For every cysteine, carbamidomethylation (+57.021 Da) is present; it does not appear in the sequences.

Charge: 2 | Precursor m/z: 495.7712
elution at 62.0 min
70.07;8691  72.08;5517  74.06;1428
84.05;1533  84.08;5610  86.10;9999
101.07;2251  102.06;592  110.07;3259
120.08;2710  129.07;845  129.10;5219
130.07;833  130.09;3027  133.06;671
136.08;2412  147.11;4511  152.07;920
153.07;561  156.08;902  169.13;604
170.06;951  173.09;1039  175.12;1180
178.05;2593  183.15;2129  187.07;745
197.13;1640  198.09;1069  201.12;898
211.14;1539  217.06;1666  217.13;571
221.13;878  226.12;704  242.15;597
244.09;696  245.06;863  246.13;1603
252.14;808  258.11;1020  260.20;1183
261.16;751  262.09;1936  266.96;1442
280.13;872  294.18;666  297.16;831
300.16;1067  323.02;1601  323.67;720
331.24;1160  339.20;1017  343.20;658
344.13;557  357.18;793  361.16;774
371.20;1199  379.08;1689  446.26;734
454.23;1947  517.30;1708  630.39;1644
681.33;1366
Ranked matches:
  M(ox)NVLADALK (prob. 99%)
Modified residues: oxidation on M1 | Chemical formula: C42H75N11O14S | Calculated monoisotopic mass: 989.5216 Da | Precursor mass error: +6.3 ppm | Matched intensity: 44% | Cleavages seen: 7 of 8 | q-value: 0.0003 | Protein match: Small ribosomal subunit protein uS8 (RPS15A, P62244) | Protein's organism: Homo sapiens
Peak annotations:
m/z 72.08: imm(V)
m/z 84.08: imm(K-NH3)
m/z 86.10: imm(L/I)
m/z 129.10: y1-H2O
m/z 130.09: y1-NH3
m/z 147.11: y1
m/z 198.09: b2-CH4SO
m/z 245.06: b2-NH3
m/z 258.11: int. ADA
m/z 260.20: y2
m/z 262.09: b2
m/z 297.16: b3-CH4SO
m/z 300.16: int. LAD
m/z 331.24: y3
m/z 344.13: b3-NH3
m/z 361.16: b3
m/z 371.20: int. LADA
m/z 446.26: y4
m/z 517.30: y5
m/z 630.39: y6

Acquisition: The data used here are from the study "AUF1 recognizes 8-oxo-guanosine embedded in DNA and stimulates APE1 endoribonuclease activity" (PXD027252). The biological material was derived from Homo sapiens. Sample details: treatment: bait: dsDNA with 8-oxo-riboG. Digested with trypsin. MS2 spectra: HCD, acquired on Q Exactive.